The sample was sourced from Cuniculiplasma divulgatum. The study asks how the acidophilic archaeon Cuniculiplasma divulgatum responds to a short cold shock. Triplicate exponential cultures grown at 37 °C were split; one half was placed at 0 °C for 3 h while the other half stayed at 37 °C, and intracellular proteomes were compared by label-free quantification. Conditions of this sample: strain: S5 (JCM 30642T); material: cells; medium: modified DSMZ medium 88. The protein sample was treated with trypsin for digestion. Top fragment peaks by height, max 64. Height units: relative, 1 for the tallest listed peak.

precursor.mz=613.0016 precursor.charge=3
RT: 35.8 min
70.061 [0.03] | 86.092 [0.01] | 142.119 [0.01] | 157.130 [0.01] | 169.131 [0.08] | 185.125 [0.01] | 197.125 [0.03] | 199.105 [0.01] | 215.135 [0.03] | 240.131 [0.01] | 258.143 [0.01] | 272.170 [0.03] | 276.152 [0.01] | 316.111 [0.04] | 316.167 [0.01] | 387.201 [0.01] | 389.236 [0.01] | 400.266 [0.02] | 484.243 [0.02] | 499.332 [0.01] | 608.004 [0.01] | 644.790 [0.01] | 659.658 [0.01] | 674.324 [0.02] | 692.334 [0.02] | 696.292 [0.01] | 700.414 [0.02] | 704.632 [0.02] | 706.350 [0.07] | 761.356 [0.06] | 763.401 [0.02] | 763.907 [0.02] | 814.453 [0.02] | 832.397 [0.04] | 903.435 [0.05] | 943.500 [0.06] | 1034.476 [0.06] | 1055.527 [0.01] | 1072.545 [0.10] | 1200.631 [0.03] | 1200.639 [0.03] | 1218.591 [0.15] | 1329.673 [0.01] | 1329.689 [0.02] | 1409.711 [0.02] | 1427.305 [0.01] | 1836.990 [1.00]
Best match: LTPVPEKEENSNVKPR
Conf.: confident
Chemical formula: C79H133N23O27 | Calculated monoisotopic mass: 1835.9741 Da | Bond coverage: 11 of 15 | Order not shown by the fragments: L1-T2, V4-P5, S11-N12, P15-R16
Fragment annotation: 197.125 -> b2-18 | 215.135 -> b2 | 272.170 -> y2 | 400.266 -> y3 | 499.332 -> y4 | 700.414 -> y6 | 763.401 -> y13^2 | 763.907 -> y13^2+i | 814.453 -> y7 | 943.500 -> y8 | 1055.527 -> y9-17 | 1072.545 -> y9 | 1200.631 -> y10 | 1329.673 -> y11 | 1409.711 -> y12-17